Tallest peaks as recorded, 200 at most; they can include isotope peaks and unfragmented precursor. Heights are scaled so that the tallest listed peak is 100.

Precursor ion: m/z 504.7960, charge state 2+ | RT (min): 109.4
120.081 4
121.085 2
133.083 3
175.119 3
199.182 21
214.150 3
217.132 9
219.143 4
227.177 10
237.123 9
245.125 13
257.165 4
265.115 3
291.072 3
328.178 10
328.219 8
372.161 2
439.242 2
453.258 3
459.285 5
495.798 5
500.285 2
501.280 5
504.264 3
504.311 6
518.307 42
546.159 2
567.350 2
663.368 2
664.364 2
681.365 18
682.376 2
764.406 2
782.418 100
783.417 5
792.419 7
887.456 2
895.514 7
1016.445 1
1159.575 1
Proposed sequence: LLTYPFVR (99%)
Theoretical neutral mass: 1007.5804 Da
Mass error: -2.9 ppm
Measured neutral mass: 1007.577 Da
Order not fixed by the main ion series: P5-V7
Ion assignments:
120.081 → imm(F)
175.119 → y1
199.182 → a2
227.177 → b2
257.165 → y2-NH3
328.219 → b3
439.242 → y7-H2O++
495.798 → precursor-H2O++
501.280 → y4-NH3
518.307 → y4
681.365 → y5
764.406 → y6-H2O
782.418 → y6
783.417 → y6 iso1
895.514 → y7

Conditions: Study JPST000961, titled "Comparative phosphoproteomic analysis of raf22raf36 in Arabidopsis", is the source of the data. Sample from Arabidopsis thaliana. Protease: trypsin. What were the spectra measured on? TripleTOF 5600.